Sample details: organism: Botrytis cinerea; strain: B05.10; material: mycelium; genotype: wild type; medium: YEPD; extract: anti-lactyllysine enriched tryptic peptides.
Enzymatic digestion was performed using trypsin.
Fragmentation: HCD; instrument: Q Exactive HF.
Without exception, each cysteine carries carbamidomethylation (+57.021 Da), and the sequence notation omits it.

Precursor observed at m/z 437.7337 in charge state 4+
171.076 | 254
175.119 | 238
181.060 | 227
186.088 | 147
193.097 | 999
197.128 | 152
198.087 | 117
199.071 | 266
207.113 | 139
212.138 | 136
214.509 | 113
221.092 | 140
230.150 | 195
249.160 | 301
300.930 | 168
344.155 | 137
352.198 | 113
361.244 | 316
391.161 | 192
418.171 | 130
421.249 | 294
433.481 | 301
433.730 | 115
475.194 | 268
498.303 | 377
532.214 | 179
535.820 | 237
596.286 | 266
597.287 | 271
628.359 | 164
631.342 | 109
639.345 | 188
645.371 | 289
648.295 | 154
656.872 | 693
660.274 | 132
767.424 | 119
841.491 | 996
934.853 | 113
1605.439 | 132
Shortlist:
1) QSGYGGQTKPVFHK(hib)K (0.90)
Error: +0.2 ppm
Matched intensity: 70%
Bonds covered: 7 of 14
Order not shown by the fragments: Q1-Y4, G6-Q7, T8-K9, P10-V11, K14-K15
Peak identities:
171.076 | 254 <unknown>
175.119 | 238 <unknown>
181.060 | 227 <unknown>
186.088 | 147 <GQ internal>
193.097 | 999 <GY-CO internal>
197.128 | 152 <PV internal>
198.087 | 117 <b2-H2O>
199.071 | 266 <b2-NH3>
207.113 | 139 <unknown>
212.138 | 136 <TK-H2O internal>
214.509 | 113 <unknown>
221.092 | 140 <GY internal>
230.150 | 195 <TK internal>
249.160 | 301 <unknown>
300.930 | 168 <unknown>
344.155 | 137 <GGQT internal>
352.198 | 113 <HK(hib) internal>
361.244 | 316 <y2>
391.161 | 192 <unknown>
418.171 | 130 <b4-H2O>
421.249 | 294 <y6++>
433.481 | 301 <p-NH3++++>
433.730 | 115 <p-NH3++++ iso1>
475.194 | 268 <b5-H2O>
498.303 | 377 <y3>
532.214 | 179 <b6-H2O>
535.820 | 237 <y8++>
596.286 | 266 <unknown>
597.287 | 271 <unknown>
628.359 | 164 <y10++>
631.342 | 109 <unknown>
639.345 | 188 <unknown>
645.371 | 289 <y4>
648.295 | 154 <unknown>
656.872 | 693 <y11++>
660.274 | 132 <b7-H2O>
767.424 | 119 <unknown>
841.491 | 996 <y6>
934.853 | 113 <unknown>
1605.439 | 132 <unknown>